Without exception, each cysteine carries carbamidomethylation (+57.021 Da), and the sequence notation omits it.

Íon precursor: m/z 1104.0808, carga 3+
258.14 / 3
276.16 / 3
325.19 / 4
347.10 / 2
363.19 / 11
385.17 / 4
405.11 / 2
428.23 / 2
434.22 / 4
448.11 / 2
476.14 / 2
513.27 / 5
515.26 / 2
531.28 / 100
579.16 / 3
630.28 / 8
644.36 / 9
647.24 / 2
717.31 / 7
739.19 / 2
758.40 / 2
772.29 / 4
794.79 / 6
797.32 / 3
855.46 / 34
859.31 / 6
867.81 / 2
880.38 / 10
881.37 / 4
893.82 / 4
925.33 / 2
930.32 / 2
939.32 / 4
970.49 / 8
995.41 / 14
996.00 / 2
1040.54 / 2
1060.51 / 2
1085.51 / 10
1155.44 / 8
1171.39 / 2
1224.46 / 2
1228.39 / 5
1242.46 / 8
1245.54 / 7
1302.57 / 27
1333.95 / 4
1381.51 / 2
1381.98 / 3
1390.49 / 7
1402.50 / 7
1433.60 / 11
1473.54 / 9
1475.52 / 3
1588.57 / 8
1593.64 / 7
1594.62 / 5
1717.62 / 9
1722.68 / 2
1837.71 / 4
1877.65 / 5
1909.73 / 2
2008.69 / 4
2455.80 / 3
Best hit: AGTREDSYDCSCADECMGCDDPNLPASEK
Probability correct: 99%
Modified residues: only the fixed ones | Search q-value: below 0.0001 | Source protein: NAD glycohydrolase translocation F5/8 type C domain-containing protein (MXAN_2312, Q1D9Z1) | Position in protein: 371-399 | Taxon: Myxococcus xanthus | Precursor neutral mass: 3309.221 Da
Peak identities: y2-H2O at 258.14; y2 at 276.16; PNL internal at 325.19; CAD internal at 347.10; y3 at 363.19; PASE internal at 385.17; DEC internal at 405.11; y8^2+ at 428.23; y4 at 434.22; GCDD internal at 448.11; CADE internal at 476.14; y5-H2O at 513.27; b5 at 515.26; y5 at 531.28; b6 at 630.28; y6 at 644.36; b7 at 717.31; y7 at 758.40; b14^2+ at 794.79; y14^2+ at 797.32; y8 at 855.46; b15^2+ at 859.31; b8 at 880.38; b16-H2O^2+ at 930.32; b16^2+ at 939.32; y9 at 970.49; b9 at 995.41; y10 at 1085.51; b10 at 1155.44; b11-H2O at 1224.46; b21^2+ at 1228.39; b11 at 1242.46; y11 at 1245.54; y12 at 1302.57; b23^2+ at 1333.95; b24-NH3^2+ at 1381.98; b24^2+ at 1390.49; b12 at 1402.50; y13 at 1433.60; b13 at 1473.54; b14 at 1588.57; y14 at 1593.64; b15 at 1717.62; y15 at 1722.68; y16 at 1837.71; b16 at 1877.65; b17 at 2008.69; b21 at 2455.80

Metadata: The sample comes from Myxococcus xanthus DK 1622. The protease used was trypsin. Spectra were acquired by HCD fragmentation; the instrument was Orbitrap Exploris 480.